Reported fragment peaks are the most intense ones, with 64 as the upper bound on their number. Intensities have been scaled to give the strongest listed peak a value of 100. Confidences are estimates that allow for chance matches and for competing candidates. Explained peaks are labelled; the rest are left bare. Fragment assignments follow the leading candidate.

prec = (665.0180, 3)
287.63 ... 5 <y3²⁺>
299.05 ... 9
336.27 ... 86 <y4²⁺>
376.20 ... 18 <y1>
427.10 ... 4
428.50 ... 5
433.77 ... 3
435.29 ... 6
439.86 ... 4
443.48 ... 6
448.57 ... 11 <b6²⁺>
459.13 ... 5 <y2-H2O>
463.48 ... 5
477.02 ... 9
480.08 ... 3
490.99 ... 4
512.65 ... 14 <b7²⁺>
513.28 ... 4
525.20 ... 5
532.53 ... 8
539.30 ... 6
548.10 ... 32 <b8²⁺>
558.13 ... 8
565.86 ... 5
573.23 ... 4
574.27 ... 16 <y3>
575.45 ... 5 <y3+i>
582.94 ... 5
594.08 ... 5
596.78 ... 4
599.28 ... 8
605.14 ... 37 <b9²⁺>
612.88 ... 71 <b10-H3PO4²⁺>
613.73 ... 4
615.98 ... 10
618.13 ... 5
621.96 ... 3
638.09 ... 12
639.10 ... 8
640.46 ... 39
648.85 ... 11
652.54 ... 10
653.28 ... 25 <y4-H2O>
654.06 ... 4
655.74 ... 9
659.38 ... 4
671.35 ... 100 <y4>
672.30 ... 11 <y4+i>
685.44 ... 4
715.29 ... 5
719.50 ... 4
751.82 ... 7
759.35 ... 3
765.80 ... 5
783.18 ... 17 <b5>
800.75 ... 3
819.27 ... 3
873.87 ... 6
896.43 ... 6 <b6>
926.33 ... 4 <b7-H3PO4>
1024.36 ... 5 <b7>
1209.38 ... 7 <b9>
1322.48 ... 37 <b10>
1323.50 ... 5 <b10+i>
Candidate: [TMT6plex]-S[Phospho]AADELQANLPPTK[TMT6plex] (99%)
Calculated mass: 1992.0335 Da
Precursor mass error: -0.7 ppm
Matched intensity: 65%
Cleavages seen: 8 of 13
Precursor neutral mass: 1992.032 Da

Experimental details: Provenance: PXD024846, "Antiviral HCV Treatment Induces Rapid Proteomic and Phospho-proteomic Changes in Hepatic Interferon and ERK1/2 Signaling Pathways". The analysed material came from Homo sapiens. Sample details: material: liver biopsy; clinical group: chronic hepatitis C virus infection; treatment: before and after direct-acting antiviral therapy mixed in TMT plex. Instrument = Orbitrap Fusion. MS2 resolution: low (0.5 m/z tolerance).